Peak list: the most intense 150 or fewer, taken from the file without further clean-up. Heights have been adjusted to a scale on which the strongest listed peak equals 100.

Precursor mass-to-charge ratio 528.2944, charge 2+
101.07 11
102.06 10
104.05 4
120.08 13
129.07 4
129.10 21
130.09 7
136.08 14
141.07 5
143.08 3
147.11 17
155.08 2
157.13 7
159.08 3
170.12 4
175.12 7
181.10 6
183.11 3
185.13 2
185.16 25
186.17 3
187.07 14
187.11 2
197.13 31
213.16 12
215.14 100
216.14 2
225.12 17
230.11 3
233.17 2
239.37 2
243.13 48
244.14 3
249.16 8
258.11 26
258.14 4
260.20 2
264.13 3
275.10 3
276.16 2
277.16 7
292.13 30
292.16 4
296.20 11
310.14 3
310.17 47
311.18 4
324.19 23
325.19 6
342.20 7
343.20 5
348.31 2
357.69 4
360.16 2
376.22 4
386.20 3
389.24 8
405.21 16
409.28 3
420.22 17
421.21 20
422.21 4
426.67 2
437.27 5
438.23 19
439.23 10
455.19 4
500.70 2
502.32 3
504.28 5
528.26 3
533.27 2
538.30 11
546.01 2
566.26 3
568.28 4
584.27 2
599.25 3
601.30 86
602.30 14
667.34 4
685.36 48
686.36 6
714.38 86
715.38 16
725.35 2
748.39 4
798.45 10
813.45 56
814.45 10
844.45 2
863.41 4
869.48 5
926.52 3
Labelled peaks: 147.11 = y(1), 310.17 = y(2), 438.23 = y(3), 601.30 = y(4), 714.38 = y(5), 357.69 = y(5)(2+), 813.45 = y(6), 926.52 = y(7), 243.13 = b(2), 342.20 = b(3), 129.10 = y(1)-18, 130.09 = y(1)-17, 292.16 = y(2)-18, 420.22 = y(3)-18, 421.21 = y(3)-17, 584.27 = y(4)-17, 225.12 = b(2)-18, 324.19 = b(3)-18, 437.27 = b(4)-18, 102.06 = a(1), 215.14 = a(2), 185.16 = internal LV-28, 213.16 = internal LV, 249.16 = internal LY-28, 264.13 = internal YQ-28, 277.16 = internal LY, 292.13 = internal YQ, 376.22 = internal VLY, 405.21 = internal LYQ, 455.19 = internal YQY, 504.28 = internal VLYQ, 568.28 = internal LYQY, 101.07 = imm. Q, 136.08 = imm. Y, 186.17 = internal LV-28+i, 216.14 = a(2)+i, 244.14 = b(2)+i, 311.18 = y(2)+i, 422.21 = y(3)-17+i, 602.30 = y(4)+i, 715.38 = y(5)+i, 814.45 = y(6)+i
Peptide candidates:
* ELVLYQYK [99%]
Modified residues: none
Theoretical neutral mass: 1054.5699 Da
Error: +4.1 ppm
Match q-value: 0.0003
Observed mass: 1054.574 Da
Another precursor seems to contribute: KAADFSTDDMILEK [z=3] - 386.20 = b(4), 389.24 = y(3), 502.32 = y(4), 533.27 = b(5), 863.41 = y(7)

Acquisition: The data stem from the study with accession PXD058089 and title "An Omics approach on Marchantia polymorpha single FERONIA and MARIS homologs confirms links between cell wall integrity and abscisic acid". The sample was prepared from Marchantia polymorpha. Experimental condition: run type: fraction series; material: thallus with rhizoids; pooled conditions: Tak-1, Tak-2, Mpfer-1, Mpmri-1; extract: strong cation exchange fractionation; fraction: SCX fraction 7. Protein cleavage by trypsin. MS instrument: Q Exactive Plus | fragmentation: HCD.